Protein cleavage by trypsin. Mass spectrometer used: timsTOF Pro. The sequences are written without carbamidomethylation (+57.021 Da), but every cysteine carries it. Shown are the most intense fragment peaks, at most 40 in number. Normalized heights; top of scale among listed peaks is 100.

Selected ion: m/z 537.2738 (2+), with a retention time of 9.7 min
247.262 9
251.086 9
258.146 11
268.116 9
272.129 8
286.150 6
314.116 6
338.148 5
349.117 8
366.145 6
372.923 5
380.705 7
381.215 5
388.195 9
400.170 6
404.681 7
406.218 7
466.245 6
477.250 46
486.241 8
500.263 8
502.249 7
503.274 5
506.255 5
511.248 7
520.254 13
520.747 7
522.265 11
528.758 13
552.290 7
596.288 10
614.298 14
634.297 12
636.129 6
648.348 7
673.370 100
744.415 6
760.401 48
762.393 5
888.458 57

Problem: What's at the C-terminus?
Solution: Lysine, K.

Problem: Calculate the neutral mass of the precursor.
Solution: 1072.533 Da, which is the difference m/z − 1.00728 multiplied by 2.

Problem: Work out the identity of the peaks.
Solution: y2-NH3 (258.146), y7++ (380.705), y3 (406.218), y4 (477.250), parent-NH3++ (528.758), y6 (673.370), y7 (760.401), y9 (888.458)

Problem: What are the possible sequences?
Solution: GQGASPVAMQK
Estimated confidence: 99%
Also possible: none close

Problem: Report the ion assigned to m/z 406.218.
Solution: The ion y3 accounts for m/z 406.218: the last 3 residues (MQK), charge 1+.

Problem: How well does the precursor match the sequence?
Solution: Taking 537.2740 as the calculated m/z, the error equals -0.4 ppm.

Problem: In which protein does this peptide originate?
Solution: Vinculin (JEQ12_012988, A0A6P7DH72), residues 343 to 353; the same sequence is also encoded elsewhere (other genes: 1).

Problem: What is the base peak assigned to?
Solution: m/z 673.370 corresponds to y6, i.e. the last 6 residues (PVAMQK), charge 1+.